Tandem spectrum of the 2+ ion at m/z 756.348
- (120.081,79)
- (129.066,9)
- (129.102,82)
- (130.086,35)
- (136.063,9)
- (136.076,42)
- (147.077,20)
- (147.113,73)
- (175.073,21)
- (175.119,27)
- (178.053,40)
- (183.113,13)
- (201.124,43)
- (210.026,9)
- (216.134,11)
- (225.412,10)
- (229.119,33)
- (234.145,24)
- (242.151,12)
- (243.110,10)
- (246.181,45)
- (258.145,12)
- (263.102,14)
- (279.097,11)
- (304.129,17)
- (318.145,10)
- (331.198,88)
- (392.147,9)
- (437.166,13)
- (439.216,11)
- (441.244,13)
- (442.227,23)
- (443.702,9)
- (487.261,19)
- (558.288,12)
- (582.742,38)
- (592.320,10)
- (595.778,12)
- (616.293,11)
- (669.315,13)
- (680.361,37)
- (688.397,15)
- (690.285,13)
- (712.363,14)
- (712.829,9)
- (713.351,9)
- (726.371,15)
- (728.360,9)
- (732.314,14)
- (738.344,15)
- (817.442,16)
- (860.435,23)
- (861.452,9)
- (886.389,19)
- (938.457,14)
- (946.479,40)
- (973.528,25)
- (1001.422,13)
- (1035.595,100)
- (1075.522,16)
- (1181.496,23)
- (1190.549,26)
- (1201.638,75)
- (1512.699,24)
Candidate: SSFDEEETKQPSK, confident, 99%
Formula: C63H98N16O27
Calculated monoisotopic mass: 1510.6787 Da
Explained intensity: 46%
Backbone bonds with an ion: 10 of 12
Species: Saccharomyces cerevisiae
Measured neutral mass: 1510.681 Da
Order taken from the database: T8-Q10
Fragment assignments: 120.081 immonium F | 129.102 y1-18 | 130.086 y1-17 | 147.077 a2 | 147.113 y1 | 175.073 b2 | 216.134 y2-18 | 234.145 y2 | 304.129 b3-18 | 331.198 y3 | 392.147 int(FDE) | 437.166 b4 | 441.244 y4-18 | 442.227 y4-17 | 582.742 b10-17(2+) | 595.778 y10(2+) | 669.315 y11(2+) | 688.397 y6 | 712.829 y12(2+) | 817.442 y7 | 946.479 y8 | 1075.522 y9 | 1181.496 b10 | 1190.549 y10

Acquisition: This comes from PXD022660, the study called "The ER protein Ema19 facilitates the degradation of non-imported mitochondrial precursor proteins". The study covers Chlamydomonas reinhardtii and Saccharomyces cerevisiae. Conditions of this sample: material: cell lysate; medium: full medium with 2% glucose; extract: GFP-Trap co-immunoprecipitation, on-bead tryptic digest. Proteins were cut into peptides with trypsin. Spectra from Q Exactive HF. Processing: isotope clusters collapsed and converted to charge 1; other peaks left as measured.